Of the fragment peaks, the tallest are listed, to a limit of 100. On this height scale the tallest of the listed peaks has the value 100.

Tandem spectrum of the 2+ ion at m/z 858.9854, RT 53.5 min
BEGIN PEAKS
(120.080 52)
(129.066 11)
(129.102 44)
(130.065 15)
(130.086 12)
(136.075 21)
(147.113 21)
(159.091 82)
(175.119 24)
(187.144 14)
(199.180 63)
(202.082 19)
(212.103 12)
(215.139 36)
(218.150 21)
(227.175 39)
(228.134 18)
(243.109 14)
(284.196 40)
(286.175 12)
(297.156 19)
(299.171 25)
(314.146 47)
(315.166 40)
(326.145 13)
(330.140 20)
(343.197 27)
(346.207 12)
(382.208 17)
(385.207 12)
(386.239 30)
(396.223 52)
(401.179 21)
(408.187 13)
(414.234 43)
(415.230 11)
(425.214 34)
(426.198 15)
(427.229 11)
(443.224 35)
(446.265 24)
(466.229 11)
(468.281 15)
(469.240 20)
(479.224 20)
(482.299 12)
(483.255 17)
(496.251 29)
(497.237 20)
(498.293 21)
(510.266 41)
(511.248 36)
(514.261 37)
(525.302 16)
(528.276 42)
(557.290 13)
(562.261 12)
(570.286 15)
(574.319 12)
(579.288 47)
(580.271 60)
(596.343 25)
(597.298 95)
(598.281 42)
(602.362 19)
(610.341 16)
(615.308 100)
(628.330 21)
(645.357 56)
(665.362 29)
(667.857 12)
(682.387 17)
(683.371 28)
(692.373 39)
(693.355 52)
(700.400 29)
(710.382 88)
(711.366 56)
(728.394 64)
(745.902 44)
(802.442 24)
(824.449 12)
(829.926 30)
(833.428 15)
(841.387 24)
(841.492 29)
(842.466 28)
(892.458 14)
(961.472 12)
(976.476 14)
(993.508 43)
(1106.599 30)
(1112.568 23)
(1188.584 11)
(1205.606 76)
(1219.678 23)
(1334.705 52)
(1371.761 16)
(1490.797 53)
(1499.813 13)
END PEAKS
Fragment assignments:
* 199.180 = a2
* 1490.797 = y13
* 1334.705 = y11
* 120.080 = Imm-F
* 129.102 = y1-H2O
* 745.902 = y13++
* 993.508 = y8
* 284.196 = b3
* 227.175 = b2
* 1106.599 = y9
* 802.442 = y14++
* 1219.678 = y10
* 147.113 = y1
* 498.293 = b5
* 218.150 = y2
* 610.341 = y10++
* 1371.761 = b12
* 976.476 = y8-NH3
* 892.458 = y7
* 1499.813 = b13
* 346.207 = y3
* 130.086 = y1-NH3
* 667.857 = y11++
* 385.207 = internal IGVD
Candidate peptides:
#1 IIGVDLLTNRFEQAK (prob. 99%)
Modifications: none | Monoisotopic mass: 1715.9570 Da | Precursor error: -0.4 ppm | Precursor neutral mass: 1715.956 Da | Order not shown by the fragments: N9-E12

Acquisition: Sample details: organism: Glycine max; material: soybean protein isolate; extract: alkaline extraction, acid precipitation, soluble at pH 7.2, ultrafiltration 3 kDa. Enzymatic digestion was performed using trypsin. Instrument used: Orbitrap Exploris 480. Fragmentation used: HCD.